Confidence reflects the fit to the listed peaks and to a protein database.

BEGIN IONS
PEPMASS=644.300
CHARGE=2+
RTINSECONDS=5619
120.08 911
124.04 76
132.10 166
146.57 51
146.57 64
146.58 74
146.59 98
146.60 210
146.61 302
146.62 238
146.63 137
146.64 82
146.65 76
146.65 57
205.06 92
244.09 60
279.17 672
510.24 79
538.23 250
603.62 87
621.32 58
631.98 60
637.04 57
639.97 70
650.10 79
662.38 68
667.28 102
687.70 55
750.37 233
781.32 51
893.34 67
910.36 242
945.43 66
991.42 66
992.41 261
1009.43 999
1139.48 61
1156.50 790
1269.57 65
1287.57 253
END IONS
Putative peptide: GM[+15.9949]YGIENEVFL
Reliability: 0.99
PTMs: oxidation on M2 | Intensity explained: 70% | Backbone bonds with an ion: 7 of 10 | Protein: L-lactate dehydrogenase B chain (LDHB, P07195) | Species: Homo sapiens | Neutral mass: 1286.585 Da
Peak assignments:
immonium F	120.08
y1	132.10
b2	205.06
int EN	244.09
y2	279.17
a5	510.24
b5	538.23
y5	621.32
b6	667.28
y6	750.37
b7	781.32
b8-NH3	893.34
b8	910.36
b9-CH4SO	945.43
b9-H2O	991.42
b9-NH3	992.41
b9	1009.43
b10-NH3	1139.48
b10	1156.50

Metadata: The sample comes from Homo sapiens. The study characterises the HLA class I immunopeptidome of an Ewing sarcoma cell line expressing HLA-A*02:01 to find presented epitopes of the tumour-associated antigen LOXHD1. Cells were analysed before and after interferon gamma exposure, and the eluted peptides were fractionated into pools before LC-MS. Which protease was used? None; the peptides were measured undigested. Spectra from Orbitrap Fusion.